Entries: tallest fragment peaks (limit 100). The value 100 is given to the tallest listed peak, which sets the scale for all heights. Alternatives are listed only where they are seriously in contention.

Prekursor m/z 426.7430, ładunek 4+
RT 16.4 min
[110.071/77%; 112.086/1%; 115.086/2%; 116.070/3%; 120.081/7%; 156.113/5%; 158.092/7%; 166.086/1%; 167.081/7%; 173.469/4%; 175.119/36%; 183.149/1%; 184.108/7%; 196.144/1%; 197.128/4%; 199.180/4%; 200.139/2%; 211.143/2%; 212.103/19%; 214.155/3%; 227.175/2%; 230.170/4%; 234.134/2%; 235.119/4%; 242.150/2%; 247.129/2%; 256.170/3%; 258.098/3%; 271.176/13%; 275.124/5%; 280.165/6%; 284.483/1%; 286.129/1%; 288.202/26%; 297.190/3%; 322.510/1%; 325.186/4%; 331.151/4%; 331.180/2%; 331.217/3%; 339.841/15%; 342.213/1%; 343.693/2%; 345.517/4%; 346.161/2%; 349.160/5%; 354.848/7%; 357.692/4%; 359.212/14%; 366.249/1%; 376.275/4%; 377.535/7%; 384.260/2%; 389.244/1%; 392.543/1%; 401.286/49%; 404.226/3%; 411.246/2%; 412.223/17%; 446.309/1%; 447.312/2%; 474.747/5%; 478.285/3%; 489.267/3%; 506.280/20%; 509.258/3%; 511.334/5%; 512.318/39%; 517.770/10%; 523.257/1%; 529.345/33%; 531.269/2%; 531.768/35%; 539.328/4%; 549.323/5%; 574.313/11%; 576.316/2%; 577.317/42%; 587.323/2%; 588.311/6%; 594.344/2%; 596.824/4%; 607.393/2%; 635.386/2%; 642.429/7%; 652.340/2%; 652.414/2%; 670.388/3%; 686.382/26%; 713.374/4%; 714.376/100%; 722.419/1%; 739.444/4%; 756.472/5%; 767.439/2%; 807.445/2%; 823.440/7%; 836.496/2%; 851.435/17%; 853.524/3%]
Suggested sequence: (tmt)-EFAHHPNIQILR
Assignment confidence: secure
Lower-ranked matches: -
Modified residues: a TMT 6/10/11-plex tag on the N-terminus
Elemental formula: C75[13C]4H123N22[15N]O19
Precursor error: -2.4 ppm
Bonds covered: 11 of 11
From protein: Prephenate dehydrogenase [NADP(+)] (CTHT_0027030, G0S6V7)
Protein positions: 69-80
Residues the ladder does not order: none
Labelled peaks: immonium H = 110.071, immonium R-NH3 = 112.086, immonium F = 120.081, y1-NH3 = 158.092, y1 = 175.119, PN-CO internal = 184.108, IL-CO internal = 199.180, PN internal = 212.103, IQ-CO internal = 214.155, IL internal = 227.175, intact tag = 230.170, HP internal = 235.119, IQ internal = 242.150, HH-CO internal = 247.129, y2-NH3 = 271.176, HH internal = 275.124, b5 3+ = 284.483, y2 = 288.202, PNI internal = 325.186, a1 = 331.217, AHH internal = 346.161, HPN internal = 349.160, b7 3+ = 354.848, b4 2+ = 357.692, b1 = 359.212, y3-NH3 = 384.260, b8 3+ = 392.543, y3 = 401.286, b6 2+ = 474.747, a2 = 478.285, b2 = 506.280, y4-H2O = 511.334, y4-NH3 = 512.318, b7-NH3 2+ = 523.257, y4 = 529.345, b7 2+ = 531.768, a3 = 549.323, b3 = 577.317, b8 2+ = 588.311, y5 = 642.429, b9 2+ = 652.340, a4 = 686.382, b4 = 714.376, y6-NH3 = 739.444, y6 = 756.472, a5 = 823.440, y7-NH3 = 836.496, b5 = 851.435, y7 = 853.524

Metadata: The sample derives from Thermochaetoides thermophila. Sample details: strain: CGMCC 3.17990; material: mycelium; medium: CCM medium; time: 3 days growth; temperature: 30, 50 and 55 °C mixed in one TMT set; fraction: 13. Proteins were digested with trypsin. Which instrument and fragmentation? Q Exactive Plus and HCD.